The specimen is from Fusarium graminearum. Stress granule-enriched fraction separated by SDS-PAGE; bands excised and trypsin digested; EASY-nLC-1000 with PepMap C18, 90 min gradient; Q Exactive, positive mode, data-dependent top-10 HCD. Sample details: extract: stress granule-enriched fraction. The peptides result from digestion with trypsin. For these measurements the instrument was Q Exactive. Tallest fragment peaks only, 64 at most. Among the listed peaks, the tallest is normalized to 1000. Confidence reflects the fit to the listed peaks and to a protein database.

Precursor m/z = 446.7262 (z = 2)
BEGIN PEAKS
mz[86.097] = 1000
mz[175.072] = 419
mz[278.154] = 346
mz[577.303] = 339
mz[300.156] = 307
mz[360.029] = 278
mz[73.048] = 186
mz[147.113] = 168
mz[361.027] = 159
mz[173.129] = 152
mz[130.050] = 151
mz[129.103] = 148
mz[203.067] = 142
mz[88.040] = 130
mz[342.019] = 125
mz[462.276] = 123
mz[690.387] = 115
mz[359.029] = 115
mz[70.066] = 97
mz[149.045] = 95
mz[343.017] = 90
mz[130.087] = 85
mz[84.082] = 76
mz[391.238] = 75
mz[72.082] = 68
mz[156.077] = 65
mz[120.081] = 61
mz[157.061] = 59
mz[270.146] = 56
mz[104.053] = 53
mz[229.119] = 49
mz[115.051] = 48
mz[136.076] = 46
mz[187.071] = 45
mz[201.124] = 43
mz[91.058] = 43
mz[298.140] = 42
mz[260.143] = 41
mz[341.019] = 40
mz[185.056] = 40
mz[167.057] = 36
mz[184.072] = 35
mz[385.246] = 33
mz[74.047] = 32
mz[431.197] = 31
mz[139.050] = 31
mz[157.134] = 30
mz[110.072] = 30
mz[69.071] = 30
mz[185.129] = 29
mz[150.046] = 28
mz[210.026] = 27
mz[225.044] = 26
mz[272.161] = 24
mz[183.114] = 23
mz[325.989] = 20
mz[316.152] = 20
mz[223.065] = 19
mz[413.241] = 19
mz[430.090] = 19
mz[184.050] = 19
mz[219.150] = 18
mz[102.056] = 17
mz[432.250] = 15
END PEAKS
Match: DSIDAIMK 0.99
Molecular formula: C37H65N9O14S | From protein: 3-hydroxybutyryl-CoA dehydrogenase (FUG_LOCUS104036, A0A2H3FLK2) | Position in protein: 249-256 | Organism: Gibberella zeae | Observed mass: 891.438 Da | Stretches of unproven order: D1-S2
Peak labels:
BEGIN PEAKS
mz[86.097] = 1000 immonium L/I
mz[175.072] = 419 a2
mz[278.154] = 346 y2
mz[577.303] = 339 y5
mz[300.156] = 307 internal IDA
mz[360.029] = 278 ?
mz[73.048] = 186 ?
mz[147.113] = 168 y1
mz[361.027] = 159 ?
mz[173.129] = 152 internal SI-CO
mz[130.050] = 151 ?
mz[129.103] = 148 y1-H2O
mz[203.067] = 142 b2
mz[88.040] = 130 a1
mz[342.019] = 125 ?
mz[462.276] = 123 y4
mz[690.387] = 115 y6
mz[359.029] = 115 ?
mz[70.066] = 97 ?
mz[149.045] = 95 ?
mz[343.017] = 90 ?
mz[130.087] = 85 y1-NH3
mz[84.082] = 76 immonium K-NH3
mz[391.238] = 75 y3
mz[72.082] = 68 ?
mz[156.077] = 65 ?
mz[120.081] = 61 ?
mz[157.061] = 59 ?
mz[270.146] = 56 ?
mz[104.053] = 53 immonium M
mz[229.119] = 49 internal ID
mz[115.051] = 48 ?
mz[136.076] = 46 ?
mz[187.071] = 45 internal DA
mz[201.124] = 43 internal SI
mz[91.058] = 43 ?
mz[298.140] = 42 b3-H2O
mz[260.143] = 41 y2-H2O
mz[341.019] = 40 ?
mz[185.056] = 40 b2-H2O
mz[167.057] = 36 ?
mz[184.072] = 35 ?
mz[385.246] = 33 ?
mz[74.047] = 32 ?
mz[431.197] = 31 internal DAIM
mz[139.050] = 31 ?
mz[157.134] = 30 internal AI-CO
mz[110.072] = 30 ?
mz[69.071] = 30 ?
mz[185.129] = 29 internal AI
mz[150.046] = 28 ?
mz[210.026] = 27 ?
mz[225.044] = 26 ?
mz[272.161] = 24 ?
mz[183.114] = 23 internal SI-H2O
mz[325.989] = 20 ?
mz[316.152] = 20 b3
mz[223.065] = 19 ?
mz[413.241] = 19 internal IDAI
mz[430.090] = 19 ?
mz[184.050] = 19 ?
mz[219.150] = 18 ?
mz[102.056] = 17 ?
mz[432.250] = 15 ?
END PEAKS